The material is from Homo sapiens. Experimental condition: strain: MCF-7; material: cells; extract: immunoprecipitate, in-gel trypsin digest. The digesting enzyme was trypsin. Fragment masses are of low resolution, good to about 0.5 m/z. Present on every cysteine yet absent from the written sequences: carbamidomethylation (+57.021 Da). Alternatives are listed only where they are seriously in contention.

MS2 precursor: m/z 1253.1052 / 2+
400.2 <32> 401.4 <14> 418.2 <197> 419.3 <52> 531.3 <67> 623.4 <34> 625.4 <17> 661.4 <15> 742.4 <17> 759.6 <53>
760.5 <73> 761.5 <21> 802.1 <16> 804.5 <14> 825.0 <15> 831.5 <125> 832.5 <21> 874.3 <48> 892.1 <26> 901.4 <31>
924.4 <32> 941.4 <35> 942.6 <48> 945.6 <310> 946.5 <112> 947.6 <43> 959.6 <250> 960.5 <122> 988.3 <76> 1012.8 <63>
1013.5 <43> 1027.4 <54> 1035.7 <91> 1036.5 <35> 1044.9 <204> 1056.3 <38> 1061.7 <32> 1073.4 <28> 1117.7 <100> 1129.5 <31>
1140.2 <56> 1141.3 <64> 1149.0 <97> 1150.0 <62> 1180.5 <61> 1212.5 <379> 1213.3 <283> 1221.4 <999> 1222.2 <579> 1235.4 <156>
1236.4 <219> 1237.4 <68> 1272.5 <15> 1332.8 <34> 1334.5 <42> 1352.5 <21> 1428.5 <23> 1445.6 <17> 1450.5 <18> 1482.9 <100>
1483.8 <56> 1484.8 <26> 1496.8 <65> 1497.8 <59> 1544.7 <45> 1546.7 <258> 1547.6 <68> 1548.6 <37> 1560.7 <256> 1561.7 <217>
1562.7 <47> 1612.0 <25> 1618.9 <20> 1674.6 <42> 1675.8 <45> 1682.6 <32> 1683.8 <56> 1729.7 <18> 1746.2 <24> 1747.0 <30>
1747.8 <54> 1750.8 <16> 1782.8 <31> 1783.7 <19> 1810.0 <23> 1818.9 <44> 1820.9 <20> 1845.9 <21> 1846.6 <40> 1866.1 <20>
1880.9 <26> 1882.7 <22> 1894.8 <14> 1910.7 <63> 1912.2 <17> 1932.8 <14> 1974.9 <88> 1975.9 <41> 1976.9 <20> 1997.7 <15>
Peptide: AHSVNNHAKPM[Oxidation]EIDGEVEIPSSK
Confidence in the match: near certain, 99%
Elemental formula: C105H169N31O38S; Calculated mass: 2504.1966 Da; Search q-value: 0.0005; From protein: F-box-like/WD repeat-containing protein TBL1X (TBL1X, O60907); Protein positions: 202-224; Stretches of unproven order: A1-H2, S3-N6, P10-E12, I13-D14, G15-E16, P20-K23
Interpreted peaks: 400.2 is y4-H2O; 418.2 is y4; 419.3 is y4 iso1; 531.3 is y5; 623.4 is b6; 759.6 is y7; 760.5 is b7; 761.5 is b7 iso1; 831.5 is b8; 832.5 is b8 iso1; 941.4 is b9-H2O; 942.6 is b9-NH3; 945.6 is y9; 946.5 is y9 iso1; 959.6 is b9; 960.5 is b9 iso1; 1035.7 is b19-H2O++; 1044.9 is b19++; 1149.0 is y21++; 1332.8 is b12; 1546.7 is y14; 1547.6 is y14 iso1; 1560.7 is b14; 1561.7 is b14 iso1; 1845.9 is b17; 1974.9 is b18; 1975.9 is b18 iso1